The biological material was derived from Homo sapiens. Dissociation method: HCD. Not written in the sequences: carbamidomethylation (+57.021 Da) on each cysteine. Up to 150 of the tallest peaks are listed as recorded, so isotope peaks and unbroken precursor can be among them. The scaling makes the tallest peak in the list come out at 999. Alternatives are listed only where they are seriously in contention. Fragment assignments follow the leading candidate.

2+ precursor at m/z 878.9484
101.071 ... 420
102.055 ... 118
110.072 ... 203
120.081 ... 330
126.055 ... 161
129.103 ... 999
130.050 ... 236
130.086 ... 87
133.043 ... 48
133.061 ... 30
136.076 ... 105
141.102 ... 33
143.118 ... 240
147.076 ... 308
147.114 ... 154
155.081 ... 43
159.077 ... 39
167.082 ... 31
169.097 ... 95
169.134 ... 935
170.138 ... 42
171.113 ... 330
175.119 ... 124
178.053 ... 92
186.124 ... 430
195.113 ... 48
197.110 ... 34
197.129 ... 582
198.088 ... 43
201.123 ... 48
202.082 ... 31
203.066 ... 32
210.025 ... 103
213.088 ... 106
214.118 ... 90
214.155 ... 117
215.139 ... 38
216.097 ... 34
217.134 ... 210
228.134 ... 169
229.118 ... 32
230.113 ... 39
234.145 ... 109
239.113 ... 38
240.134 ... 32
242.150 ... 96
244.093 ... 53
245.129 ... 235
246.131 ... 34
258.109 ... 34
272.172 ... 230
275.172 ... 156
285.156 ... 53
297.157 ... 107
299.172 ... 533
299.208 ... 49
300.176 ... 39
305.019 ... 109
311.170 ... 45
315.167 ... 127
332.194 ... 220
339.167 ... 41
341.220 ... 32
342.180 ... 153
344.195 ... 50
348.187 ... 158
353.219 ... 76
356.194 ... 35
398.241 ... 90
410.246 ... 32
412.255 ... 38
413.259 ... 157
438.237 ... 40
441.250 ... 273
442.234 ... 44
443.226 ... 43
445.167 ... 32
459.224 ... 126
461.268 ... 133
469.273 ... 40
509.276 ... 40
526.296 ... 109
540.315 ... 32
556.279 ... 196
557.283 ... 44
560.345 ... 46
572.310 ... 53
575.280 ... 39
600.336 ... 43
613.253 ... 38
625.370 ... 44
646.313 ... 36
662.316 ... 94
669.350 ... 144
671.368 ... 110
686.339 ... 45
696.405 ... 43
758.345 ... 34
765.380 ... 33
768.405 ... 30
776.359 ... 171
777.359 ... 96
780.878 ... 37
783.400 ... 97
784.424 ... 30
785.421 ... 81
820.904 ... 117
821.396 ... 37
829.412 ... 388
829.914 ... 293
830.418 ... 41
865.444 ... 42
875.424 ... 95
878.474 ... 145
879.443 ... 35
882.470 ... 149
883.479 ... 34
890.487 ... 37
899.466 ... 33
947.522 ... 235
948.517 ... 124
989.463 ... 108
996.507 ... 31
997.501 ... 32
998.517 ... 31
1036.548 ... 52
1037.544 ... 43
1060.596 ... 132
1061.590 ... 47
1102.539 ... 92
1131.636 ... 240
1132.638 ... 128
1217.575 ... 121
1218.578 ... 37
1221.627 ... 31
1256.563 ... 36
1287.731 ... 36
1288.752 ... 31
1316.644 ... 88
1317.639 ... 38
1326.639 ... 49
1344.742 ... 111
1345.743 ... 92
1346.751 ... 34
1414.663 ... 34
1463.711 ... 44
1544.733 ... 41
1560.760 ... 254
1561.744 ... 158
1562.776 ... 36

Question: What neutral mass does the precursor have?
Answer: 1755.882 Da, which is the difference m/z − 1.00728 multiplied by 2.

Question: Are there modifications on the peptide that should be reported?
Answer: Negative.

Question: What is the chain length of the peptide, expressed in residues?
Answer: 16 residues long.

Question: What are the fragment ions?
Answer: 101.071 imm. Q | 102.055 imm. E | 120.081 imm. F | 130.050 y1-NH3 | 147.076 y1 | 169.134 a2 | 170.138 a2 isotope | 197.129 b2 | 275.172 y2 | 315.167 y3-NH3 | 332.194 y3 | 342.180 internal-PPF | 344.195 internal-PFV | 441.250 b4 | 443.226 y4-H2O | 445.167 internal-NSNE | 459.224 internal-PFVD | 540.315 b5 | 556.279 internal-PPFVD | 557.283 internal-PPFVD isotope | 572.310 internal-PFVDL | 575.280 y5 | 662.316 y6 | 758.345 y7-H2O | 776.359 y7 | 777.359 y7 isotope | 780.878 y14++ | 820.904 y15-NH3++ | 829.412 y15++ | 829.914 y15++ isotope | 830.418 y15++ 2nd isotope | 865.444 b8-NH3 | 875.424 y8 | 882.470 b8 | 883.479 b8 isotope | 989.463 y9 | 1102.539 y10 | 1217.575 y11 | 1218.578 y11 isotope | 1316.644 y12 | 1317.639 y12 isotope | 1463.711 y13 | 1560.760 y14

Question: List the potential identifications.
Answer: VPPFVDLNVNSNEGKQ - 0.99

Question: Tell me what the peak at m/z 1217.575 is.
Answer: m/z 1217.575 is assigned as y11, that is, the last 11 residues (DLNVNSNEGKQ), charge 1+.